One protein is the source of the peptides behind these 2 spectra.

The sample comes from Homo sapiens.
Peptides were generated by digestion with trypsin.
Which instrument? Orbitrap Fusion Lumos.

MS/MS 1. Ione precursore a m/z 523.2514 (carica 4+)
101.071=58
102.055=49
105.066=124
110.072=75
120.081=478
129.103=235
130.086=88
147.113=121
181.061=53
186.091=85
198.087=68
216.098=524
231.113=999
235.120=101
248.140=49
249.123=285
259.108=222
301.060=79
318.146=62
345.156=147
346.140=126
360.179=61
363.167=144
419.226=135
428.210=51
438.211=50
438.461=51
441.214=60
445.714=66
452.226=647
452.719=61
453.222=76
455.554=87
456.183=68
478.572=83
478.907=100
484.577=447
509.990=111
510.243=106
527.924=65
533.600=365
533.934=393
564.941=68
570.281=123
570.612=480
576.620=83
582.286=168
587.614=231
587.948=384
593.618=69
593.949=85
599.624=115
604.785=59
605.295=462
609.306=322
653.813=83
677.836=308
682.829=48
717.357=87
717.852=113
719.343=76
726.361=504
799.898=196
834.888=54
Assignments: 101.071 -> immonium Q | 102.055 -> a1+ | 110.072 -> immonium H | 120.081 -> immonium F | 129.103 -> y1-H2O+ | 130.086 -> y1-NH3+ | 147.113 -> y1+ | 198.087 -> internal SQ-H2O | 216.098 -> internal SQ | 235.120 -> internal PH | 249.123 -> a2+ | 259.108 -> b2-H2O+ | 345.156 -> internal FSQ-H2O | 346.140 -> b3-H2O+ | 360.179 -> y6++ | 363.167 -> internal FSQ | 419.226 -> y4+ | 452.226 -> y12+++ | 452.719 -> y8++ | 484.577 -> y13+++ | 533.600 -> y14+++ | 533.934 -> y14+++ 13C | 582.286 -> y5+ | 605.295 -> y16+++ | 609.306 -> y11++ | 677.836 -> y12++ | 717.357 -> y13-H2O++ | 717.852 -> y13-NH3++ | 719.343 -> y6+ | 726.361 -> y13++ | 799.898 -> y14++
Likeliest peptide: EFSQFPHGQKGQHYSGQK (0.99)

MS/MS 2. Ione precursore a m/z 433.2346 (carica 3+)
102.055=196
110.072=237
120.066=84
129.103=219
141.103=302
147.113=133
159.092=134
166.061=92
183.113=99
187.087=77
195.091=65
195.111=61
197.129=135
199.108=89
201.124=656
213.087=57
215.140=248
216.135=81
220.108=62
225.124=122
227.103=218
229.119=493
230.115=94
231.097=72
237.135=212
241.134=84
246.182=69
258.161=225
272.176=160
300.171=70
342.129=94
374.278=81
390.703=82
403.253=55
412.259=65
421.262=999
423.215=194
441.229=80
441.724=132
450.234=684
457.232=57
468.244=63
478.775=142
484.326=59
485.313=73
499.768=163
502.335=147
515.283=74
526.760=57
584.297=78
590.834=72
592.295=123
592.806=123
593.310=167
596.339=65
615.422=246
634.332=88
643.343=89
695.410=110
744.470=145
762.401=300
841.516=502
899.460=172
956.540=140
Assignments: 102.055 -> y1-H2O+ | 110.072 -> immonium H | 120.066 -> y1+ | 159.092 -> immonium W | 230.115 -> y2-H2O+ | 231.097 -> y2-NH3+ | 272.176 -> a2+ | 300.171 -> b2+ | 423.215 -> internal WVH | 441.229 -> y8-H2O++ | 441.724 -> y8-NH3++ | 450.234 -> y8++ | 499.768 -> y9++ | 584.297 -> y10-NH3++ | 592.295 -> y5+ | 592.806 -> y10++ | 593.310 -> y10++ 13C | 762.401 -> y7+ | 899.460 -> y8+
Likeliest peptide: LWVHGLSKEQT (0.99)

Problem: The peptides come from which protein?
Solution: Semenogelin-1 (SEMG1, P04279).

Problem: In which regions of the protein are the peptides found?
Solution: EFSQFPHGQKGQHYSGQK (35-52), LWVHGLSKEQT (166-176).

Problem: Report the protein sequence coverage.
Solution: The protein has 462 residues and they cover 29 of them (6%).